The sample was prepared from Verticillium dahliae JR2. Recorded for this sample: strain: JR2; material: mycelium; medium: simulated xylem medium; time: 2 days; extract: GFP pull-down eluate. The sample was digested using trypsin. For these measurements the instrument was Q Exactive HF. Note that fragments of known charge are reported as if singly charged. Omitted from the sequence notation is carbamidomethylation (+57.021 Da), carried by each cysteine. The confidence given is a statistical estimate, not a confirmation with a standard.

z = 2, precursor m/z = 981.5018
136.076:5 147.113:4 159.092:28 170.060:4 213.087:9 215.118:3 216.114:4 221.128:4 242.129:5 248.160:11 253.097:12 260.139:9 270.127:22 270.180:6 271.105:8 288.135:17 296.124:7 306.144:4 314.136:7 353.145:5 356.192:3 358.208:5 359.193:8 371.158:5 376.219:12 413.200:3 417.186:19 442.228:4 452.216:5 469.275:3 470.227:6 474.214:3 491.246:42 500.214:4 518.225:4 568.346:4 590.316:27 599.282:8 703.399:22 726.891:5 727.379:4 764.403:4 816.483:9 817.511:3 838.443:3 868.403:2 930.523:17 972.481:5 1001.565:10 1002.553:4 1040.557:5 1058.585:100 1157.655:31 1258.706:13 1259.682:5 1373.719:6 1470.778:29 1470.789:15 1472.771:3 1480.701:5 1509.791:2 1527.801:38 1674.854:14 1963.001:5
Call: WTFGPDTVGANLLVDQTK
Confidence: very high
Calculated mass: 1960.9894 Da
Mass error: -0.2 ppm
Matched intensity: 74%
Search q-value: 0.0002
Protein: Elongation factor 2 (BJF96_g2398, A0A2J8CTE7)
Neutral mass: 1960.989 Da
Residues whose order the peaks leave open: W1-T2
Peak annotations: [(147.113, "y1"), (159.092, "W immonium"), (213.087, "internal PD"), (248.160, "y2"), (260.139, "a2"), (270.127, "b2-H2O"), (288.135, "b2"), (296.124, "internal PDT-H2O"), (306.144, "internal TFG"), (314.136, "internal PDT"), (356.192, "internal GANL"), (358.208, "y3-H2O"), (359.193, "y3-NH3"), (371.158, "internal GPDT"), (376.219, "y3"), (413.200, "internal PDTV"), (470.227, "internal PDTVG"), (474.214, "b4-H2O"), (491.246, "y4"), (590.316, "y5"), (703.399, "y6"), (726.891, "y14-H2O^2+"), (727.379, "y14-NH3^2+"), (764.403, "y15^2+"), (816.483, "y7"), (930.523, "y8"), (1001.565, "y9"), (1058.585, "y10"), (1157.655, "y11"), (1258.706, "y12"), (1373.719, "y13"), (1470.778, "y14"), (1509.791, "y15-H2O"), (1527.801, "y15")]